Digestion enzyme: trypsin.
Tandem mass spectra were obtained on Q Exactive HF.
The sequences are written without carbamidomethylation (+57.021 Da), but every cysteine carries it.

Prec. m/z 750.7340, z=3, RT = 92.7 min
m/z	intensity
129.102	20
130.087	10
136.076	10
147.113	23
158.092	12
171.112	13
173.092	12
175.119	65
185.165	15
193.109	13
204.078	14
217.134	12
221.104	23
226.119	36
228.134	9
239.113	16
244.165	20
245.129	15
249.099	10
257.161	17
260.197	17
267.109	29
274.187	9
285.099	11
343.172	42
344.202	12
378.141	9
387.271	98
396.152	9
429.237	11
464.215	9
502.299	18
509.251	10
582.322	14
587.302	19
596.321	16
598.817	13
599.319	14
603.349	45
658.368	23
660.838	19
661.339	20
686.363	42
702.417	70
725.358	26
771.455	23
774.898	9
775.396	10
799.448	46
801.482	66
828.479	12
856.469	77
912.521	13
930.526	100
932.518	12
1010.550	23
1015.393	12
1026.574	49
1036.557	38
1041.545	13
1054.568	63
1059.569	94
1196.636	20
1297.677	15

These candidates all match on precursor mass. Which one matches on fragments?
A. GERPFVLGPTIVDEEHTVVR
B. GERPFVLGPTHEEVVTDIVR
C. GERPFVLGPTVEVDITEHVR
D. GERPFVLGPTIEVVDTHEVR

Candidate B. Counting the matched b and y ions gives 11 for A, 21 for B, 11 for C and 11 for D.

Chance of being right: 0.99
Matched peaks:
| m/z | ion |
|---|---|
| 930.526 | y_8 |
| 387.271 | y_3 |
| 1059.569 | y_9 |
| 856.469 | b_8 |
| 702.417 | y_6 |
| 801.482 | y_7 |
| 175.119 | y_1 |
| 1054.568 | b_10 |
| 1026.574 | a_10 |
| 799.448 | b_7 |
| 603.349 | y_5 |
| 686.363 | b_6 |
| 343.172 | b_3 |
| 1036.557 | b_10-H2O |
| 267.109 | internal HE |
| 725.358 | b_13²⁺ |
| 771.455 | a_7 |
| 658.368 | a_6 |
| 221.104 | internal TH-H2O |
| 661.339 | b_12²⁺+i |
| 1196.636 | y_10 |
| 660.838 | b_12²⁺ |
| 502.299 | y_4 |
| 257.161 | y_2-NH3 |
| 239.113 | internal TH |
| 596.321 | b_11²⁺ |
| 245.129 | internal PF |
| 1297.677 | y_11 |
| 599.319 | y_10²⁺+i |
| 912.521 | y_8-H2O |
| 171.112 | internal LG |
| 598.817 | y_10²⁺ |
| 217.134 | internal PF-CO |
| 828.479 | a_8 |
| 158.092 | y_1-NH3 |
| 429.237 | internal EVVT |
| 249.099 | internal HE-H2O |
| 775.396 | b_14²⁺+i |
| 378.141 | internal HEE-H2O |
| 274.187 | y_2 |
| 774.898 | b_14²⁺ |
| 396.152 | internal HEE |